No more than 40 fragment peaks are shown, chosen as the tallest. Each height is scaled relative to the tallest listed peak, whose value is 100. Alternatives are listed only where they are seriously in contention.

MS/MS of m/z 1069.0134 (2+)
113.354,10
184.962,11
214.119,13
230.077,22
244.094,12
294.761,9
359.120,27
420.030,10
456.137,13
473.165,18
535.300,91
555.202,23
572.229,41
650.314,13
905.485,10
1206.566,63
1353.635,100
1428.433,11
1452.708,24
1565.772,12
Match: NDENVLVFGEDVGVN[Deamidated]GGVFR
Estimated probability: 0.99
Theoretical neutral mass: 2136.0124 Da
Intensity explained: 90%
Cleavages seen: 10 of 19
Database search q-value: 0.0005
Taxon: Bacillus subtilis
Observed mass: 2136.012 Da
Ion assignments:
1353.635	y13
535.300	y5
1206.566	y12
572.229	b5
359.120	b3
1452.708	y14
555.202	b5-NH3
230.077	b2
473.165	b4
650.314	y6
214.119	NV internal
456.137	b4-NH3
1565.772	y15
244.094	EN internal
905.485	y9

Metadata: Biological source: Bacillus subtilis subsp. subtilis str. 168. The protease here was trypsin. What were the spectra measured on? Q Exactive.